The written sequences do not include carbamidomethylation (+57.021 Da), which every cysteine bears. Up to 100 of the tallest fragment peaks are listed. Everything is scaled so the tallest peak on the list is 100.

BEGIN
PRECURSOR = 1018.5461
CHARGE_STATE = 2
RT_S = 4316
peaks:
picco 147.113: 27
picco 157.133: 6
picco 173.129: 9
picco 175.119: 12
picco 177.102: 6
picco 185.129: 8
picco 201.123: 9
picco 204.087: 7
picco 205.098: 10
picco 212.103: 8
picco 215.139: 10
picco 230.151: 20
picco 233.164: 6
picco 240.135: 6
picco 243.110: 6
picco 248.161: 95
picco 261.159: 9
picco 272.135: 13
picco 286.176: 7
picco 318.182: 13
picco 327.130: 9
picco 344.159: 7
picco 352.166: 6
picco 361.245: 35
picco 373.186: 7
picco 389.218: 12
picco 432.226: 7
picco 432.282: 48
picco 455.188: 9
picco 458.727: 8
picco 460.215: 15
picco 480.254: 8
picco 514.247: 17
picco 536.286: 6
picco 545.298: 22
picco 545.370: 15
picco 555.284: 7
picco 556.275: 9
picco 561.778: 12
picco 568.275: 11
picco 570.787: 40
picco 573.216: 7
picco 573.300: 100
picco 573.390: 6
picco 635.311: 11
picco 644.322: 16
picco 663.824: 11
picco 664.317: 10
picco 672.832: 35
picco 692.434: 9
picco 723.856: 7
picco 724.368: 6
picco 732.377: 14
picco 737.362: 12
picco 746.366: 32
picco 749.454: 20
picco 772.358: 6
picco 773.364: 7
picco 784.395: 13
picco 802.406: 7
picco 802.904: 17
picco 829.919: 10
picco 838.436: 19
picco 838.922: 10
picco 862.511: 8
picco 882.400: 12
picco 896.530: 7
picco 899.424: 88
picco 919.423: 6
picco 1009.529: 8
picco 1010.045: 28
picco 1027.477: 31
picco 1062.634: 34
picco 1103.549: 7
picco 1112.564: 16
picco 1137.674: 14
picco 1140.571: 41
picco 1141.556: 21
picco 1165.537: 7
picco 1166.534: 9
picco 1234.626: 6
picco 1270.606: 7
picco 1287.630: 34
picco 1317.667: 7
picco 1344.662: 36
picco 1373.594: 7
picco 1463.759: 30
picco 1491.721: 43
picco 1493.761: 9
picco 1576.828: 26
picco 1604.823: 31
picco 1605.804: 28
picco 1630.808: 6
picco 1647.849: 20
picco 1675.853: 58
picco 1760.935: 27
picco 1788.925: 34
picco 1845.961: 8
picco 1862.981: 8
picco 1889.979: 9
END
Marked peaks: 147.113 = y1+, 248.161 = y2+, 361.245 = y3+, 432.282 = y4+, 545.370 = y5+, 692.434 = y6+, 749.454 = y7+, 896.530 = y8+, 1137.674 = y10+, 272.135 = b2+, 373.186 = b3+, 460.215 = b4+, 573.300 = b5+, 784.395 = b7+, 899.424 = b8+, 1027.477 = b9+, 514.247 = b9++, 1140.571 = b10+, 570.787 = b10++, 1287.630 = b11+, 644.322 = b11++, 1344.662 = b12+, 672.832 = b12++, 1491.721 = b13+, 746.366 = b13++, 1604.823 = b14+, 802.904 = b14++, 1675.853 = b15+, 838.436 = b15++, 1788.925 = b16+, 1889.979 = b17+, 230.151 = y2-H2O+, 1862.981 = y17-NH3+, 555.284 = b5-H2O+, 556.275 = b5-NH3+, 882.400 = b8-NH3+, 561.778 = b10-H2O++, 1270.606 = b11-NH3+, 635.311 = b11-H2O++, 663.824 = b12-H2O++, 664.317 = b12-NH3++, 737.362 = b13-H2O++, 829.919 = b15-NH3++, 1112.564 = a10+, 1647.849 = a15+, 1760.935 = a16+, 1009.529 = parent-H2O++, 1010.045 = parent-NH3++, 157.133 = LA-CO internal, 173.129 = SL-CO internal, 177.102 = FG-CO internal, 185.129 = LA internal, 201.123 = SL internal, 205.098 = FG internal, 212.103 = PN internal, 215.139 = IT internal, 233.164 = LF-CO internal, 261.159 = LF internal, 286.176 = AIT internal, 318.182 = LFG internal, 327.130 = PND internal, 352.166 = FGF internal, 389.218 = QLF internal, 455.188 = PNDQ internal, 568.275 = PNDQL internal
Sequence: RDTSLPNDQLFGFLAITK (very strong, 99%)
Mods: none
Formula: C92H146N24O28
Matched intensity: 78%
Backbone bonds with an ion: 15 of 17
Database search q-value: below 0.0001
Measured neutral mass: 2035.078 Da
Stretches of unproven order: R1-D2, P6-N7

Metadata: Enzymatic digestion was performed using trypsin. Acquired with HCD fragmentation.